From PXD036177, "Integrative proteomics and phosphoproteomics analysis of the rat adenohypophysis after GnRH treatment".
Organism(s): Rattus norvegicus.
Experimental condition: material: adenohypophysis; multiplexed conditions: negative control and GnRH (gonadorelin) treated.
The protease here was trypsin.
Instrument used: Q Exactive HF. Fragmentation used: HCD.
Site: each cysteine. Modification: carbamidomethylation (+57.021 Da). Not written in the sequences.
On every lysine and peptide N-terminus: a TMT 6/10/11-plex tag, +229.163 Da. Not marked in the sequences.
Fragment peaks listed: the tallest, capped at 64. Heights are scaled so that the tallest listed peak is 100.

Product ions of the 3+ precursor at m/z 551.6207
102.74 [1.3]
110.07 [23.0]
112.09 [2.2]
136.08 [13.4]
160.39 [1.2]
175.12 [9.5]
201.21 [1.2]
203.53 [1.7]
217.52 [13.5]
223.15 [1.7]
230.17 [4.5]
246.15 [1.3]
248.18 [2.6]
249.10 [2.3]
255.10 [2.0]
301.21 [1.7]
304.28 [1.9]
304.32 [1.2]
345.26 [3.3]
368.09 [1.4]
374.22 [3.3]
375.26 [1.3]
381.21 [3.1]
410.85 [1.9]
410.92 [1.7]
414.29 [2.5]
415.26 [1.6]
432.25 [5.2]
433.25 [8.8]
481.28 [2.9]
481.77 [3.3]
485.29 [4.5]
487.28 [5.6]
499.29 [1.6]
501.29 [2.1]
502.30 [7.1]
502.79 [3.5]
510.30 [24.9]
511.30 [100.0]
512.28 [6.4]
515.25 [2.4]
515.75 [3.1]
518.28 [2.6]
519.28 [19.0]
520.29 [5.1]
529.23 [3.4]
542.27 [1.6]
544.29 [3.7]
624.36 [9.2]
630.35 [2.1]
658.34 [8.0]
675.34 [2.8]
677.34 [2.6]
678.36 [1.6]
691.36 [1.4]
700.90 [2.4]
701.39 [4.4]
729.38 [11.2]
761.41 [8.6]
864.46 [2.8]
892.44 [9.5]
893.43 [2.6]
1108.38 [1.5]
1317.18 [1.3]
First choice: NAENAYHIHQAR, secure, 99%
Intensity explained: 30%; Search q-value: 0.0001; Source protein: Chromatin-remodeling ATPase INO80 (Ino80, D4A6Q6); Location: 456-467; Precursor neutral mass: 1651.840 Da; Order not shown by the fragments: N1-A2, I8-H9
Fragment assignments:
- 110.07: H immonium
- 112.09: R-17 immonium
- 136.08: Y immonium
- 175.12: y1
- 230.17: cleaved tag
- 246.15: y2
- 374.22: y3
- 381.21: y6(2+)
- 415.26: b2
- 515.25: b7(2+)
- 515.75: b7(2+) 13C
- 544.29: b3
- 624.36: y5
- 630.35: a4
- 658.34: b4
- 729.38: b5
- 761.41: y6
- 892.44: b6